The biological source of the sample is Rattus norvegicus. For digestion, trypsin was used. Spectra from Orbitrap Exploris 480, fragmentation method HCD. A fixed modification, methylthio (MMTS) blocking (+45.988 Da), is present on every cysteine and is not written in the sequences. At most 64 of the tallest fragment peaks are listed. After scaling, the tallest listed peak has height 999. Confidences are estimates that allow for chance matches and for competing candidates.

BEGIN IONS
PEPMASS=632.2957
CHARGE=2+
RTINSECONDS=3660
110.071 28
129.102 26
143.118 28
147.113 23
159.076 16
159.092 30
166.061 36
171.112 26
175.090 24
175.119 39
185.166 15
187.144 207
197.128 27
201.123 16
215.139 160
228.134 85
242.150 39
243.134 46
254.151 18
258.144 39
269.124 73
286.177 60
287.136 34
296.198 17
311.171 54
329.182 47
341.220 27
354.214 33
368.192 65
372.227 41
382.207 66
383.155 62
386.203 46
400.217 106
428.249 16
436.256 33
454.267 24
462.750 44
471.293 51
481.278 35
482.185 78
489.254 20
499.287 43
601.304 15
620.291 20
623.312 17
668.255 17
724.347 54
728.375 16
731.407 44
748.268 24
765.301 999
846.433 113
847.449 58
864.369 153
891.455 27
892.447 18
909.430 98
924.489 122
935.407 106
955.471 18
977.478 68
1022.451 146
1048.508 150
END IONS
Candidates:
  AGLSAVPADACSR [0.99]
Modifications: only the fixed ones | Molecular formula: C50H86N16O18S2 | Monoisotopic mass: 1262.5747 Da | Precursor error: +1.7 ppm | Intensity explained: 49% | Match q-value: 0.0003 | Order not fixed by the main ion series: A1-L3, A8-D9, A10-S12
Assigned peaks: 765.30 -> y7 | 864.37 -> y8 | 400.22 -> b5 | 935.41 -> y9 | 482.19 -> y4 | 382.21 -> b5-H2O | 383.16 -> y7++ | 311.17 -> b4-H2O | 471.29 -> a6 | 329.18 -> b4 | 499.29 -> b6 | 372.23 -> a5 | 175.12 -> y1 | 242.15 -> b3 | 258.14 -> internal-GLS | 481.28 -> b6-H2O | 143.12 -> internal-GL-CO | 197.13 -> internal-VP | 171.11 -> internal-GL | 748.27 -> y7-NH3 | 668.26 -> y6 | 201.12 -> internal-LS | 159.08 -> internal-SA